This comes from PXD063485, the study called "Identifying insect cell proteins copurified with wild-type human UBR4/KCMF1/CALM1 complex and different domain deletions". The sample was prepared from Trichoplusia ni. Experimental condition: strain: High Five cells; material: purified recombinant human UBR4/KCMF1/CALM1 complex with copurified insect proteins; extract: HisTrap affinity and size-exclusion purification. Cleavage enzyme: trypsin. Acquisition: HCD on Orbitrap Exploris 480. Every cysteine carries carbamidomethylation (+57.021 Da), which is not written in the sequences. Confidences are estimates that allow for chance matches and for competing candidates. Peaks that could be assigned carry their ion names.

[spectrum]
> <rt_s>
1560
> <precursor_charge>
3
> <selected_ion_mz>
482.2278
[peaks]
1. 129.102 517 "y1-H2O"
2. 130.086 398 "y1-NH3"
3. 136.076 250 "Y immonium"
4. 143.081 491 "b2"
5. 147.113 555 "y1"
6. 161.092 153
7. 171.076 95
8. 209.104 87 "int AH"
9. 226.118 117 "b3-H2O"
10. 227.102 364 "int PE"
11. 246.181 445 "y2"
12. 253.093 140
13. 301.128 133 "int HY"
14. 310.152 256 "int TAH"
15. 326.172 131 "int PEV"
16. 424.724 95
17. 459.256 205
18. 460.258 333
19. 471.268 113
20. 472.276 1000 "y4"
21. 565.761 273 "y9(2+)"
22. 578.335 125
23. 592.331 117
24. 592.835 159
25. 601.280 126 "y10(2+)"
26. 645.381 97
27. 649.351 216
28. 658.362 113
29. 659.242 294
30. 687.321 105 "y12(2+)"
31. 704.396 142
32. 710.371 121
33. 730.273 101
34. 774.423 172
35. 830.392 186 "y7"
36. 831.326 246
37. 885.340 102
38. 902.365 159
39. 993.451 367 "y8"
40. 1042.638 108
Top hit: AATAHYENDPEVK
Confidence: confident, 99%
Competing matches: none in contention
Chemical formula: C62H93N17O23
Calculated monoisotopic mass: 1443.6630 Da
Mass error: -1.0 ppm
Intensity explained: 63%
Backbone bonds with an ion: 9 of 12
Protein: glutathione transferase (LOC113497263, A0A7E5VWQ0)
Residues the ladder does not order: E7-D9, P10-E11